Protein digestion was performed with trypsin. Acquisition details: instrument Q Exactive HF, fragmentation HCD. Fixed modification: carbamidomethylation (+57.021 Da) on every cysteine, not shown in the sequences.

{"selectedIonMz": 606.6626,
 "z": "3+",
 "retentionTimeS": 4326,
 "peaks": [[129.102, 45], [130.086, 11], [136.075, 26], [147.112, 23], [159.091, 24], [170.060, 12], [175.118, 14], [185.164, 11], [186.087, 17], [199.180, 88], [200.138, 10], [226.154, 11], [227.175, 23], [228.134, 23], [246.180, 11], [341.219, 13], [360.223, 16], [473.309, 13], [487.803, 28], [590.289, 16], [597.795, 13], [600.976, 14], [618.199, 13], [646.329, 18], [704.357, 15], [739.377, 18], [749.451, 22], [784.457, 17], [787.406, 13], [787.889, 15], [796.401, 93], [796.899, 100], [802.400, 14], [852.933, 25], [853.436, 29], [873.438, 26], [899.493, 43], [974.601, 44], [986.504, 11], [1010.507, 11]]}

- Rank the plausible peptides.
  IINADSDDPKYIINVK (very high)

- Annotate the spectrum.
  y1 = 147.112, y2 = 246.180, y3 = 360.223, y4 = 473.309, y6 = 749.451, y8 = 974.601, y8++ = 487.803, y13++ = 739.377, y14++ = 796.401, y15++ = 852.933, b2 = 227.175, b3 = 341.219, y1-H2O = 129.102, y1-NH3 = 130.086, y14-NH3++ = 787.889, a2 = 199.180, parent-NH3+++ = 600.976, internal-NA = 186.087, internal-IN-CO = 200.138, internal-PK = 226.154, internal-IN = 228.134, immonium Y = 136.075, y14++ 13C = 796.899, y15++ 13C = 853.436

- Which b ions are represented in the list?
  b2 and b3.

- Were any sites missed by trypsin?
  Number missed: 1, directly after K10.

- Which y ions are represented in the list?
  y1, y2, y3, y4, y6, y8, y13, y14 and y15.